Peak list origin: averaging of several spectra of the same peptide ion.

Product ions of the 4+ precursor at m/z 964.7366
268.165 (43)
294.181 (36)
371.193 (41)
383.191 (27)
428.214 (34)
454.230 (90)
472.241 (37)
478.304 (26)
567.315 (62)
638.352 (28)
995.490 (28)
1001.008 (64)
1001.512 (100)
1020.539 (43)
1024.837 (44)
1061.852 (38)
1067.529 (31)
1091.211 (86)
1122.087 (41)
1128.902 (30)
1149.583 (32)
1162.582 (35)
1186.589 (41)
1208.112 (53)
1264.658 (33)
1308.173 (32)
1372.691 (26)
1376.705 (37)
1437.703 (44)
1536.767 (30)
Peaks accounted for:
294.181	y2
478.304	y4
1020.539	y9
1149.583	y10
1376.705	y12
1001.008	y18(2+)
1122.087	y20(2+)
1208.112	y22(2+)
1264.658	y23(2+)
1308.173	y24(2+)
1372.691	y25(2+)
1536.767	y28(2+)
1024.837	y28(3+)
1067.529	y29(3+)
1091.211	y30(3+)
1128.902	y31(3+)
1162.582	y32(3+)
371.193	b4
472.241	b5
454.230	b5-H2O
567.315	b6-H2O
638.352	b7-H2O
1001.512	y18(2+) iso1
Possible peptides:
#1 N[+0.9840]ALATIAQAQEESLGDNKPADDLLNLEGVDRDLAFK	0.90
Modifications: deamidation on N1; Molecular formula: C165H267N45O61; Intensity explained: 80%; Bond coverage: 16 of 35; Protein's organism: Escherichia coli; Residues whose order the peaks leave open: N1-A4, A9-E11, G15-D16, N17-K18, P19-L24, N25-L26, G28-D32, L33-A34, F35-K36

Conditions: Organism(s): Escherichia coli. Fragmentation by HCD.